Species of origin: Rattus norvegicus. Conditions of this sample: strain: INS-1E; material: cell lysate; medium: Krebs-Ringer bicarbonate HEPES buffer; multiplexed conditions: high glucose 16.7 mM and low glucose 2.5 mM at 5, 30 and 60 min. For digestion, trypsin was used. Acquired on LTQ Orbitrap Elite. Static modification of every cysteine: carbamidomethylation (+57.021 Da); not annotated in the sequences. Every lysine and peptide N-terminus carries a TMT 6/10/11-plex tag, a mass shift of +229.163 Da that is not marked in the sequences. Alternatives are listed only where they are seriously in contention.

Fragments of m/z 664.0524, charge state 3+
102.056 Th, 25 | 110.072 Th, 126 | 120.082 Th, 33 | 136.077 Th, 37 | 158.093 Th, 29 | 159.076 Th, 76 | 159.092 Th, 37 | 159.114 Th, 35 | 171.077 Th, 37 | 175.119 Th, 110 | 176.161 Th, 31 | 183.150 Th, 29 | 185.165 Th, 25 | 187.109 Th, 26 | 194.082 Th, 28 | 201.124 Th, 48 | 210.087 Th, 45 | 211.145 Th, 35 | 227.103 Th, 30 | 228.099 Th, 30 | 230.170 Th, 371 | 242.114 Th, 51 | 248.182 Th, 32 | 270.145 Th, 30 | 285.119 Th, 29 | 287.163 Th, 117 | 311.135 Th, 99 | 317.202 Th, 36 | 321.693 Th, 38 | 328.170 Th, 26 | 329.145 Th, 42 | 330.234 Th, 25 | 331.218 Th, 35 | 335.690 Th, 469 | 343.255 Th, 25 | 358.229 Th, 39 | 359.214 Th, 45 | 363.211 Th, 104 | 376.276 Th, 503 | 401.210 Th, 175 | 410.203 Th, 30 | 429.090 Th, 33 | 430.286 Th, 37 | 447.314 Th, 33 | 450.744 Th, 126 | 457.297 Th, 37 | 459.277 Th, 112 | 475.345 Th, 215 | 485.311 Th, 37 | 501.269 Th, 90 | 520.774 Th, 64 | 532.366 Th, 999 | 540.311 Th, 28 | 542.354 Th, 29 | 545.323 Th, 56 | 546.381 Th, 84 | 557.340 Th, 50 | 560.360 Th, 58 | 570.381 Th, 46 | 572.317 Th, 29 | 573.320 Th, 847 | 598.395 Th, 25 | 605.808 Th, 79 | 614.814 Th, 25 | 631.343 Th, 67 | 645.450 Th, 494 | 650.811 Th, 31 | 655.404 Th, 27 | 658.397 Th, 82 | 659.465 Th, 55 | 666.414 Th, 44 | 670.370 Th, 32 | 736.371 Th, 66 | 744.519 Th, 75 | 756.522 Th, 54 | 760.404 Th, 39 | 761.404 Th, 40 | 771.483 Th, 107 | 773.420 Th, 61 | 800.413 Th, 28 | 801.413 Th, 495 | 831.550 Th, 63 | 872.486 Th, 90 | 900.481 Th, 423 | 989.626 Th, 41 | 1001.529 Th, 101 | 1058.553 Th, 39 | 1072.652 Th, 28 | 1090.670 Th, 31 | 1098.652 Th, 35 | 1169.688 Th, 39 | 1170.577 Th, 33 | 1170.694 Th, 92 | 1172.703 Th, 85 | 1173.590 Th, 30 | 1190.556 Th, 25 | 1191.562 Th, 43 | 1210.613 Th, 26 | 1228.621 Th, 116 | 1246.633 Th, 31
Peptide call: TQNPMVTGTSVLGVK - secure, 99%
Elemental formula: C81[13C]8H154N20[15N]2O26S
Precursor error: +1.0 ppm
Bond coverage: 14 of 14
Source protein: Proteasome subunit beta type-4 (Psmb4, P34067)
Position in protein: 45-59
Protein's organism: Rattus norvegicus
Observed mass: 1989.135 Da
Residues the ladder does not order: none
Fragment matches: y1 (376.276) | y2 (475.345) | y3 (532.366) | y4 (645.450) | y5 (744.519) | y6 (831.550) | y8 (989.626) | y9 (1090.670) | b1 (331.218) | b2 (459.277) | b3 (573.320) | b4 (670.370) | b5 (801.413) | b6 (900.481) | b7 (1001.529) | b8 (1058.553) | b10 (1246.633) | y9-H2O (1072.652) | y10-NH3 (1172.703) | b10-H2O (1228.621) | a3 (545.323) | a5 (773.420) | a6 (872.486) | internal TG (159.076) | internal SV-CO (159.114) | internal SV (187.109) | internal VT (201.124) | internal PMV (328.170) | tag ion (230.170)